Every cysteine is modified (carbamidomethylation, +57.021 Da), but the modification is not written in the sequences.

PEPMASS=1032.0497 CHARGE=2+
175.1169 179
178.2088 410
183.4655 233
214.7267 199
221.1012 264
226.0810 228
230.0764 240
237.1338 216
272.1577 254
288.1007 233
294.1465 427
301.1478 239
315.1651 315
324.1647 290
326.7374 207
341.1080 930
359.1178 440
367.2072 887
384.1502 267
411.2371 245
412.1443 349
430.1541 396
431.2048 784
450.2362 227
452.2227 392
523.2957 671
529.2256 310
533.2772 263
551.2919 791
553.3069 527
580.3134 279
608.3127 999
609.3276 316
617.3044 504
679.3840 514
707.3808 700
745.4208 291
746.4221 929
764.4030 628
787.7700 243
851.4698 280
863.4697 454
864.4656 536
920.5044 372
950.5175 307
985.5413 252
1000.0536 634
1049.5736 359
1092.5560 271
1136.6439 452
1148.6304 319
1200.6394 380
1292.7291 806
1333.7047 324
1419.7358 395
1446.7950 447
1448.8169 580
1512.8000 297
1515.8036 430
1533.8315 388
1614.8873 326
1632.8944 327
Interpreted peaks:
internal ALS: 272.1577
y2: 294.1465
b4: 301.1478
internal SGGL: 315.1651
internal SVH: 324.1647
y3-64: 367.2072
y3: 431.2048
a6: 523.2957
b6-18: 533.2772
b6: 551.2919
y5-64: 553.3069
a7: 580.3134
b7: 608.3127
y5: 617.3044
a8: 679.3840
b8: 707.3808
b9: 764.4030
y8-64: 851.4698
b10: 863.4697
precursor-64^2: 1000.0536
b12: 1049.5736
y11-64: 1136.6439
b13: 1148.6304
y11: 1200.6394
y13-64: 1292.7291
b15: 1333.7047
b16: 1446.7950
y15-64: 1448.8169
y15: 1512.8000
b17-18: 1515.8036
b17: 1533.8315
b18-18: 1614.8873
b18: 1632.8944
Peptide: VSGGLHGVGVSVVNALSVHM[Oxidation]K
Probability: 99%
Monoisotopic mass: 2062.0993 Da | Precursor mass error: -7.0 ppm | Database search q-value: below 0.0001 | Measured neutral mass: 2062.085 Da

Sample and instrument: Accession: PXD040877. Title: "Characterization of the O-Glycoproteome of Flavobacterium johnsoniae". In terms of species, the sample is from Flavobacterium johnsoniae UW101. Sample details: strain: UW101; material: soluble fraction; extract: SDS-PAGE gel bands, trypsin digest. The digestion used trypsin. Instrument used: Orbitrap Fusion Lumos.